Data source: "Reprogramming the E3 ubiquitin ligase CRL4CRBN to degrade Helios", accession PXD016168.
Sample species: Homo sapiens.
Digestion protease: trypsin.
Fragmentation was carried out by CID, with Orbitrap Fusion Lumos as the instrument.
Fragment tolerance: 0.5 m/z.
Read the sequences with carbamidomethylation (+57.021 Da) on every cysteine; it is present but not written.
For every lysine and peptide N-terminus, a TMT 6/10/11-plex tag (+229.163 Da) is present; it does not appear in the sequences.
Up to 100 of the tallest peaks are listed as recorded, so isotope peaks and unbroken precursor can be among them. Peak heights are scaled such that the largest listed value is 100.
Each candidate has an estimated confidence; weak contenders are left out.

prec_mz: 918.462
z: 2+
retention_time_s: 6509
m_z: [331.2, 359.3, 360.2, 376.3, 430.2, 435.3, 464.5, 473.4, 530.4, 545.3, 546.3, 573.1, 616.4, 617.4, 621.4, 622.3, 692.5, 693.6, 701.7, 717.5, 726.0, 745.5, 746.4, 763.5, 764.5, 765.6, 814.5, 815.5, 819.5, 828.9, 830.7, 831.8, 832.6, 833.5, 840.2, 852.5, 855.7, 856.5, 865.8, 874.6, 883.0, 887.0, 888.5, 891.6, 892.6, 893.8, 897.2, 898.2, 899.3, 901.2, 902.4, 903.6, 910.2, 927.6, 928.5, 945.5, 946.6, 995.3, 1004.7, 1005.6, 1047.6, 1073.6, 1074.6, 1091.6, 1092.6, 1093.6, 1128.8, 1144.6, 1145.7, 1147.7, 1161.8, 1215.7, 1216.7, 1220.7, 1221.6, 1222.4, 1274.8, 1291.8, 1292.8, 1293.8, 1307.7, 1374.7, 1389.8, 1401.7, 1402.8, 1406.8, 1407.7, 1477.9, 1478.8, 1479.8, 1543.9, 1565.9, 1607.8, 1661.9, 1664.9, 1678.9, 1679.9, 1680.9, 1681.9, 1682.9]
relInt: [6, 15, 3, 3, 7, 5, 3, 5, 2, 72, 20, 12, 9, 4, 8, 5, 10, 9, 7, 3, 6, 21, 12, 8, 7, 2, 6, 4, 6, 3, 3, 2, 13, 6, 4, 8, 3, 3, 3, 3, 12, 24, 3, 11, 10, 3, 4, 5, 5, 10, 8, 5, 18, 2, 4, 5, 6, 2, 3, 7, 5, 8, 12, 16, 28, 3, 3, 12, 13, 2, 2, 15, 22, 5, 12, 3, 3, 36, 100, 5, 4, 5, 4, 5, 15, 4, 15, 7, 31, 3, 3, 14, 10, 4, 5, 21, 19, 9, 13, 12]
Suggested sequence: EADAESLQAAWYPR (near certain)
Modified residues: only the fixed ones
Chemical formula: C79[13C]4H123N20[15N]O26
Bond coverage: 12 of 13
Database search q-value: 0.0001
Protein match: 8-oxo-dGDP phosphatase NUDT18 (NUDT18, Q6ZVK8)
Neutral mass: 1834.909 Da
Order not fixed by the main ion series: Y12-P13
Fragment annotation: 331.2: a1, 359.3: b1, 360.2: b1 13C, 430.2: b2, 435.3: y3, 545.3: b3, 546.3: b3 13C, 616.4: b4, 617.4: b4 13C, 621.4: y4, 692.5: y5, 717.5: a5, 745.5: b5, 746.4: b5 13C, 763.5: y6, 814.5: b6-H2O, 815.5: b6-H2O 13C, 832.6: b6, 833.5: b6 13C, 891.6: y7, 927.6: b7-H2O, 945.5: b7, 1004.7: y8, 1074.6: y9-NH3, 1091.6: y9, 1144.6: b9, 1215.7: b10, 1220.7: y10, 1291.8: y11, 1389.8: y12-NH3, 1401.7: b11, 1406.8: y12, 1477.9: y13, 1661.9: b13